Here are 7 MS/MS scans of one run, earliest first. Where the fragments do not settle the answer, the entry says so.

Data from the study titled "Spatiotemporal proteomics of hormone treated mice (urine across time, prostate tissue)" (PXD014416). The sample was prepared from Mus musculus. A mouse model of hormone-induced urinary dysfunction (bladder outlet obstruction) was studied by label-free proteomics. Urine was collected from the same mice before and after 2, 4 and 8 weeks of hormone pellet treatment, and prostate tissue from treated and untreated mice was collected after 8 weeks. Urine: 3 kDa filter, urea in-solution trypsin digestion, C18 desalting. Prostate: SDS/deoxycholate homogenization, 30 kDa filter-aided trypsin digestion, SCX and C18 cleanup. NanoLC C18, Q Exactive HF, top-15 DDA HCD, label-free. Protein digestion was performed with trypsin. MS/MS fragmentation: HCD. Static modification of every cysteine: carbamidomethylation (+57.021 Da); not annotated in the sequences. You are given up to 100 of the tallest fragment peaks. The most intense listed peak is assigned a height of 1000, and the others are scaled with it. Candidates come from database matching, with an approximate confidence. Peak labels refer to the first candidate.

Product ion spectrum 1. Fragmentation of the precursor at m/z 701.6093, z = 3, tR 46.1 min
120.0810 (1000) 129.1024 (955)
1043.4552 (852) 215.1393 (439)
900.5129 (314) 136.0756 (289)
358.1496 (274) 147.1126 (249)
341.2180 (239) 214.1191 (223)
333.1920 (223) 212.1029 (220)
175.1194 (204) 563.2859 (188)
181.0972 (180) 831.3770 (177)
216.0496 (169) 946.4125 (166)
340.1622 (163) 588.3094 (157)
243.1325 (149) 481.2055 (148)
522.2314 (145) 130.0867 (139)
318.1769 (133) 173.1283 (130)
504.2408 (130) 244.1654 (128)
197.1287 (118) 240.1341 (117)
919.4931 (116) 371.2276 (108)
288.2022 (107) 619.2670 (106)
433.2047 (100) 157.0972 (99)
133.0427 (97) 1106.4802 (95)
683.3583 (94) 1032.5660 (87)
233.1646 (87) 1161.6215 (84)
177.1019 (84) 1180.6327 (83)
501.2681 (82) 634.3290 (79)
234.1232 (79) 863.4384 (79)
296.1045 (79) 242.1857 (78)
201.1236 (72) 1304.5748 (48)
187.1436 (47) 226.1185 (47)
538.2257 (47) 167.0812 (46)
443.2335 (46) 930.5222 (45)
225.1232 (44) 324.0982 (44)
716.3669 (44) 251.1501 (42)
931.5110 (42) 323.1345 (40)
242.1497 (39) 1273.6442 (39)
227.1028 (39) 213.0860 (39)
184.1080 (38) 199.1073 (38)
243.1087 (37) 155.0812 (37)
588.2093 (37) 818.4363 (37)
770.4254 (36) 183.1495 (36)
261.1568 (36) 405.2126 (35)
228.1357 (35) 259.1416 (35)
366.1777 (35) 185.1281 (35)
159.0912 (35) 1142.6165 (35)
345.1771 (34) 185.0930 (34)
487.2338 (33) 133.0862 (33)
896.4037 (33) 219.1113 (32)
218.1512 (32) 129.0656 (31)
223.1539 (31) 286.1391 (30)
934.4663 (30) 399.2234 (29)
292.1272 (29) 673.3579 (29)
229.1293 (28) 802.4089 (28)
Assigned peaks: imm(F) at 120.0810, y(1)-18 at 129.1024, a(2) at 215.1393, y(1) at 147.1126, internal PNQ at 340.1622, b(2) at 243.1325, y(1)-17 at 130.0867, y(3) at 318.1769, y(5) at 504.2408, y(6) at 619.2670, y(4) at 433.2047, imm(C(cam)) at 133.0427, b(2)-18 at 225.1232, y(2) at 261.1568
Call: EIFPNQM[Oxidation]SDDCMDADGNK
Estimated confidence: 0.45
Runners-up: EIFPNQMSDDCM[Oxidation]DADGNK (prob. 0.45)
The site of the modification is ambiguous.

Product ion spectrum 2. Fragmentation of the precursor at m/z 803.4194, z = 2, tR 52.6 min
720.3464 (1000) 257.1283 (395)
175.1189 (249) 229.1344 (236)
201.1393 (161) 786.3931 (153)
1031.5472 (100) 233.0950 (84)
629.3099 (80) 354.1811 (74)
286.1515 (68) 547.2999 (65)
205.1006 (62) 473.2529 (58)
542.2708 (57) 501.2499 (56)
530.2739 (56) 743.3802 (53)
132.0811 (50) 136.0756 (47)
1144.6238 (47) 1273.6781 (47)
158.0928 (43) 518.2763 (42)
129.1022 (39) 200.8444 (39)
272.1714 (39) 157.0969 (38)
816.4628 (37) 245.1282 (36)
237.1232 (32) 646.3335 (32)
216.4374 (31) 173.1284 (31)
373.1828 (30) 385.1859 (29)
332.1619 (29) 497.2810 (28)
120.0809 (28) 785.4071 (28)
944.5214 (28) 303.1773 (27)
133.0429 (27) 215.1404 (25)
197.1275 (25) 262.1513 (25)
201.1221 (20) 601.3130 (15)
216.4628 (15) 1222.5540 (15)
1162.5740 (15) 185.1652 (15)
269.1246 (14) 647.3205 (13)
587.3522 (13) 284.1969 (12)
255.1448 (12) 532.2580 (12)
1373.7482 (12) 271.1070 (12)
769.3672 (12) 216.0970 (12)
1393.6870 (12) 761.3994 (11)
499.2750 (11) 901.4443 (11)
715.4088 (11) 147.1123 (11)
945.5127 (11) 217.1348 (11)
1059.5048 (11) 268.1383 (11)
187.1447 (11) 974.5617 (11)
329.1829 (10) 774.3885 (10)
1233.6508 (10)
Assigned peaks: no ion series assigned
Call: no reliable match

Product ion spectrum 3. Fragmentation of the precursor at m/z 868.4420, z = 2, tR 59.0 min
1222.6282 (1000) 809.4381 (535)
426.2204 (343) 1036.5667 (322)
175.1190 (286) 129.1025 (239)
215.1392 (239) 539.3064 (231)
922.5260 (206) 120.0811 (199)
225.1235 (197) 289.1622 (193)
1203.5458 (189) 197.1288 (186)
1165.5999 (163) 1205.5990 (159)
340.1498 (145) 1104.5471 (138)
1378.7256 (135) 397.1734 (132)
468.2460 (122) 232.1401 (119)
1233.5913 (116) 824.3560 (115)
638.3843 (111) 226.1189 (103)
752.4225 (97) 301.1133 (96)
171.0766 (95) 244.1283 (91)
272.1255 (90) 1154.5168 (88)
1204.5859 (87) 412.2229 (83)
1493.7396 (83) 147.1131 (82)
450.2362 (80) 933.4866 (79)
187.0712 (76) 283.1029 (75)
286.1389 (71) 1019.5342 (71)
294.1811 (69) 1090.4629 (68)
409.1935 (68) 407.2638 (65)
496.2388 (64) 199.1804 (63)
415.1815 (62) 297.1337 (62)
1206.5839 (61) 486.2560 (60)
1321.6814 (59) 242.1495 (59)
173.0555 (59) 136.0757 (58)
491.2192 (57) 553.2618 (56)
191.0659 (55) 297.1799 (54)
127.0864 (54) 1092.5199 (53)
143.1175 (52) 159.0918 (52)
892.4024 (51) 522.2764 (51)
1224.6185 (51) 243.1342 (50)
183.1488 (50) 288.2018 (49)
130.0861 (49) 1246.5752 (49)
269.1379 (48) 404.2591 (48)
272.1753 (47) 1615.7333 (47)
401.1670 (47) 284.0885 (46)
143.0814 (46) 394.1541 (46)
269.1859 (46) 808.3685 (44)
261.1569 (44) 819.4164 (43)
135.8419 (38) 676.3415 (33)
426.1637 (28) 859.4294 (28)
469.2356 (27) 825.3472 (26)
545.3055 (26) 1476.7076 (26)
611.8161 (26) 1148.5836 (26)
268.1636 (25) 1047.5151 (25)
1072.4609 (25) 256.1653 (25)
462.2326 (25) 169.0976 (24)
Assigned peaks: y(11) at 1222.6282, y(7) at 809.4381, y(3) at 426.2204, y(9) at 1036.5667, y(1) at 175.1190, a(2) at 215.1392, y(4) at 539.3064, y(8) at 922.5260, b(2)-18 at 225.1235, y(2) at 289.1622, y(10) at 1165.5999, y(11)-17 at 1205.5990, b(3)-18 at 340.1498, y(13) at 1378.7256, b(4)-18 at 397.1734, y(5) at 638.3843, y(6) at 752.4225, internal GEN at 301.1133, internal DGV at 272.1255, y(14) at 1493.7396, internal GE at 187.0712, internal GEN-18 at 283.1029, internal LDG at 286.1389, y(9)-17 at 1019.5342, y(3)-17 at 409.1935, b(5)-18 at 496.2388, b(4) at 415.1815, y(12) at 1321.6814, internal DG at 173.0555, b(6)-18 at 553.2618, y(4)-17 at 522.2764, b(2) at 243.1342, prec-18^2 at 859.4294, y(14)-17 at 1476.7076, y(11)^2 at 611.8161, y(10)-17 at 1148.5836
Call: ELDGVGENLGNVIHNR
Estimated confidence: 0.99
Runners-up: none in contention

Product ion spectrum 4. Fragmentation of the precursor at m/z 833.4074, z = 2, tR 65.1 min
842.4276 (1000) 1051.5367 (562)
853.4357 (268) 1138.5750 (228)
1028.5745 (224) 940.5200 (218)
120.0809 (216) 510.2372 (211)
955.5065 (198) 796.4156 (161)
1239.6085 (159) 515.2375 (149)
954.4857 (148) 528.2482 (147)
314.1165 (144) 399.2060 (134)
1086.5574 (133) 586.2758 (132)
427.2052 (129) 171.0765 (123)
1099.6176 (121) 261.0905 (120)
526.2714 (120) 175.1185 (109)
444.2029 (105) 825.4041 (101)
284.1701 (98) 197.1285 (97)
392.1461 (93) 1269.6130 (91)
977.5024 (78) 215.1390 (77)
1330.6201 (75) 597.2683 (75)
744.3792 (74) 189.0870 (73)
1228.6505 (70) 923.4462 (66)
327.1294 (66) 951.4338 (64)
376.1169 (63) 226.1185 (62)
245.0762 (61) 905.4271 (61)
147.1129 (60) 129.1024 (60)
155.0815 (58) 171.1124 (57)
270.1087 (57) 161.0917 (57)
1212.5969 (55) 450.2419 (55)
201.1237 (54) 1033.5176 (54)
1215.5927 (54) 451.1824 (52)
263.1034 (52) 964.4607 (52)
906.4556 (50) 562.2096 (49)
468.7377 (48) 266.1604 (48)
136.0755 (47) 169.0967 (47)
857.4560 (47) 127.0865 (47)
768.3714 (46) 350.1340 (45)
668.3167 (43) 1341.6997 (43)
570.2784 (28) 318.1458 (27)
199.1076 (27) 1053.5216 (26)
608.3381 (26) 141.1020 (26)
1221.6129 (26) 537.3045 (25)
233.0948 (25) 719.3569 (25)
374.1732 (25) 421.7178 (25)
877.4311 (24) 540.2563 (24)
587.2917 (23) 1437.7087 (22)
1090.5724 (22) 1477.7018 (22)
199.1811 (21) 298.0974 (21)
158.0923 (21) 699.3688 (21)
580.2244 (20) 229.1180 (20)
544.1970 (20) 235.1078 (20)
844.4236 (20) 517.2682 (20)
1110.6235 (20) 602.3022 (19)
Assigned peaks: y(1) at 175.1185, y(12) at 1269.6130, y(7) at 744.3792, y(11) at 1212.5969, a(2) at 201.1237, y(8) at 857.4560, y(14)^2 at 719.3569, y(14) at 1437.7087, y(1)-17 at 158.0923, b(2) at 229.1180
Call: EVPAGPEELSWAAGPR
Estimated confidence: 0.90
Runners-up: none in contention

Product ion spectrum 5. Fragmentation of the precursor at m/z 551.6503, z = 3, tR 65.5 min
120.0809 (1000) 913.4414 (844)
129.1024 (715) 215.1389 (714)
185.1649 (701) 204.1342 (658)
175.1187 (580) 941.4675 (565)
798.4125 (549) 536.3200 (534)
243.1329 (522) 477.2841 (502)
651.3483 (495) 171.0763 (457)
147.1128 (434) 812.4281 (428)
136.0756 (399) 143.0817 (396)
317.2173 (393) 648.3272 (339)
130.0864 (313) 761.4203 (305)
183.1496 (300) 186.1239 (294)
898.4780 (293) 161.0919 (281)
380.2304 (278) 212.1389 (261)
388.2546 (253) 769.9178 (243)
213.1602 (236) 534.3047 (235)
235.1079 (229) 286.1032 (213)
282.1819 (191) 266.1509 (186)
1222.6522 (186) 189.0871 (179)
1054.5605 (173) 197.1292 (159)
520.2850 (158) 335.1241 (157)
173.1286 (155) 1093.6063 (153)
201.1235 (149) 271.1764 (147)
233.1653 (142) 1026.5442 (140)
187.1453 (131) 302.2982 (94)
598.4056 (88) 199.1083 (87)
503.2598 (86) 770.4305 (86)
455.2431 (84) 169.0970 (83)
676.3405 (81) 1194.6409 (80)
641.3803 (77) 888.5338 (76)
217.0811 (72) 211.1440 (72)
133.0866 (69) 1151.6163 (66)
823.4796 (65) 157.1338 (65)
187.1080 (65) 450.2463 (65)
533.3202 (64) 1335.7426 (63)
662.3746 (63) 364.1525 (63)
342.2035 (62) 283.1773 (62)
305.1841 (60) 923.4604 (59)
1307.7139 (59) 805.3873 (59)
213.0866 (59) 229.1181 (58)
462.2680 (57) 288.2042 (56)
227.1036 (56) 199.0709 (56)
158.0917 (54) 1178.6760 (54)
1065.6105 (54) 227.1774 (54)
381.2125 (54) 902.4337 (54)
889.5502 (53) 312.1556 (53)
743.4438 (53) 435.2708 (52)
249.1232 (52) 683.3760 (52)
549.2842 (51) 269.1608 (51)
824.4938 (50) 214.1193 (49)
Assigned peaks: no ion series assigned
Call: none found

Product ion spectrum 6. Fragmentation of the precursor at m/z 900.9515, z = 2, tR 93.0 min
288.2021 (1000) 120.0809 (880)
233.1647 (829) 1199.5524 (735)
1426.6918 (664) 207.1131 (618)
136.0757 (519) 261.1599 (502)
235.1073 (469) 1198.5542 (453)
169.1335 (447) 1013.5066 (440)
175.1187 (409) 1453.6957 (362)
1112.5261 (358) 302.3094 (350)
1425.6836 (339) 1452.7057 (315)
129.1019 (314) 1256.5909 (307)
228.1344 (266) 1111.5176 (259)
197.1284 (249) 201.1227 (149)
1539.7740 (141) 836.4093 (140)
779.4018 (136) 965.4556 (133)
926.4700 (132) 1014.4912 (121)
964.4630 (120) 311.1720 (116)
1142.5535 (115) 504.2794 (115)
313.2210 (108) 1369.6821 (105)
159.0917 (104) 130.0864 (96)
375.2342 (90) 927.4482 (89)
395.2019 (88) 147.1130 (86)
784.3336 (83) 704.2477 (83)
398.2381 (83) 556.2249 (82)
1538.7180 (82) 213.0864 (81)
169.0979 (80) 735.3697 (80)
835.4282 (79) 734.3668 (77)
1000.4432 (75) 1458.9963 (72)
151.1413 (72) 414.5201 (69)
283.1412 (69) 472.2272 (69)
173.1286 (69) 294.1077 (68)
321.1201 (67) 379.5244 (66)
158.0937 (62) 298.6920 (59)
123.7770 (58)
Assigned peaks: no ion series assigned
Call: no peptide assigned

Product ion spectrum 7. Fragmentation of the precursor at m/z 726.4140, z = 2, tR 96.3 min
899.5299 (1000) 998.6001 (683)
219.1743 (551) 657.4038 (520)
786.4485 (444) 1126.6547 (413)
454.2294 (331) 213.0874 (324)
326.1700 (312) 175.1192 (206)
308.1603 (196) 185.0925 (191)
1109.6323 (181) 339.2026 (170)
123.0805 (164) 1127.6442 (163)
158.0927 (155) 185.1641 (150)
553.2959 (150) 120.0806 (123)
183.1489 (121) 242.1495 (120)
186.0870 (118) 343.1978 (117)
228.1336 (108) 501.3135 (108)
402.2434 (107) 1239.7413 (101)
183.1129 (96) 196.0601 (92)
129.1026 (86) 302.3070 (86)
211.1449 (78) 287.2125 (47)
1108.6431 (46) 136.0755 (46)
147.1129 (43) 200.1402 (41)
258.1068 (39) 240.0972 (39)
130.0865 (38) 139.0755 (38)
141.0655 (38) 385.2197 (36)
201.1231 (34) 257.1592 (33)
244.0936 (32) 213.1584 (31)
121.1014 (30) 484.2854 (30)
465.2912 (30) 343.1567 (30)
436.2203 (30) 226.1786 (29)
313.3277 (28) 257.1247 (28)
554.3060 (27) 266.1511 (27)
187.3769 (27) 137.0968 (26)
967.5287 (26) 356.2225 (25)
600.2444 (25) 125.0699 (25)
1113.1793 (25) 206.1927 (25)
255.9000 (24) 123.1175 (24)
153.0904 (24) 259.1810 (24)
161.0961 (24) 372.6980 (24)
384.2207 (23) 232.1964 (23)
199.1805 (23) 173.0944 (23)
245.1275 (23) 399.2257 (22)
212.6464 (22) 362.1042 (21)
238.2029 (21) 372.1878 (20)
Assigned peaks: y(9) at 899.5299, y(10) at 998.6001, y(7) at 657.4038, y(8) at 786.4485, y(11) at 1126.6547, b(4) at 454.2294, b(2) at 213.0874, b(3) at 326.1700, y(1) at 175.1192, b(3)-18 at 308.1603, a(2) at 185.0925, y(11)-17 at 1109.6323, internal PLQ at 339.2026, y(1)-17 at 158.0927, internal VL-28 at 185.1641, b(5) at 553.2959, internal PL-28 at 183.1489, internal LQ at 242.1495, internal QV at 228.1336, y(5) at 501.3135, y(4) at 402.2434, y(12) at 1239.7413, internal PL at 211.1449, y(11)-18 at 1108.6431, internal QV-28 at 200.1402, y(4)-17 at 385.2197, y(2)-17 at 257.1592, internal VL at 213.1584, y(5)-17 at 484.2854, b(4)-18 at 436.2203, internal VLEG at 399.2257
Call: DPLQVLEGVVGAVR
Estimated confidence: 0.99
Runners-up: none in contention